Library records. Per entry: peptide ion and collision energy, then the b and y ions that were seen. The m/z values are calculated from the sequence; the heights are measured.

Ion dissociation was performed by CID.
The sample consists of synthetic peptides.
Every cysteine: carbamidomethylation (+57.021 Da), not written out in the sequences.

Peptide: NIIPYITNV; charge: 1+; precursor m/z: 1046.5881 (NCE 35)
341.22 = 20 "b3", 446.26 = 10 "y4", 601.33 = 60 "b5", 706.38 = 999 "y6", 714.42 = 170 "b6",
815.47 = 70 "b7", 819.46 = 120 "y7", 929.51 = 50 "b8"

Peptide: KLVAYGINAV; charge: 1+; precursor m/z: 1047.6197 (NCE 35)
341.25 = 30 "b3", 412.29 = 70 "b4", 473.27 = 20 "y5", 575.36 = 350 "b5", 632.38 = 130 "b6",
636.34 = 140 "y6", 707.37 = 100 "y7", 745.46 = 919 "b7", 806.44 = 30 "y8", 859.50 = 410 "b8",
919.52 = 30 "y9", 930.54 = 999 "b9"

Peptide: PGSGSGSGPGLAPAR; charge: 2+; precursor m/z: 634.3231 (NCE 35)
242.11 = 64 "b3", 299.14 = 42 "b4", 341.21 = 42 "y7++", 343.21 = 744 "y3", 369.72 = 21 "y8++",
386.17 = 85 "b5", 414.25 = 999 "y4", 443.19 = 42 "b6", 485.26 = 64 "y11++", 513.77 = 64 "y12++",
527.33 = 85 "y5", 530.22 = 128 "b7", 557.29 = 128 "y13++", 584.35 = 106 "y6", 585.80 = 170 "y14++",
587.24 = 128 "b8", 681.40 = 680 "y7", 684.29 = 42 "b9", 738.43 = 808 "y8", 741.32 = 42 "b10",
825.46 = 340 "y9", 854.40 = 255 "b11", 882.48 = 595 "y10", 925.44 = 319 "b12", 969.51 = 234 "y11",
1022.49 = 42 "b13", 1026.53 = 191 "y12", 1093.53 = 64 "b14", 1113.56 = 191 "y13", 1170.59 = 149 "y14"